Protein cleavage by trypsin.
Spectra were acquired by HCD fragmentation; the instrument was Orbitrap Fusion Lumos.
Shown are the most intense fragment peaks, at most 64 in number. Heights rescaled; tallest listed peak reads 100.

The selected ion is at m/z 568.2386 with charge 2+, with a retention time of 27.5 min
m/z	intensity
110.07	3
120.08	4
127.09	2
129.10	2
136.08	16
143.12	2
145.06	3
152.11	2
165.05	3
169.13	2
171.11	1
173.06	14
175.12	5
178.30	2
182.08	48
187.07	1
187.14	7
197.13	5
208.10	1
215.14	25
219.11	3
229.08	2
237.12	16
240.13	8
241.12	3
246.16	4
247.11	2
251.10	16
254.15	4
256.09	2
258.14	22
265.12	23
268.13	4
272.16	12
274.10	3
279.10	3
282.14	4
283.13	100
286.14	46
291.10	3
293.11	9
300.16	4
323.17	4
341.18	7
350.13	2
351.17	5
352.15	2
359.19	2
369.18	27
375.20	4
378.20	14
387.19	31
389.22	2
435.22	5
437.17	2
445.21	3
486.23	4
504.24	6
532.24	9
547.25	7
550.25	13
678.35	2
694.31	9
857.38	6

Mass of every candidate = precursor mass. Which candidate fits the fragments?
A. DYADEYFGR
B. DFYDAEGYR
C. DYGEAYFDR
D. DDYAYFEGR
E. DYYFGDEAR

Answer: E
Tally of matched b and y ions: 4 for A, 1 for B, 3 for C, 1 for D and 7 for E.

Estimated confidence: confident
Peak labels:
m/z 120.08: immonium F
m/z 136.08: immonium Y
m/z 175.12: y1
m/z 246.16: y2
m/z 251.10: a2
m/z 265.12: y5-18^2+
m/z 279.10: b2
m/z 375.20: y3
m/z 547.25: y5
m/z 694.31: y6
m/z 857.38: y7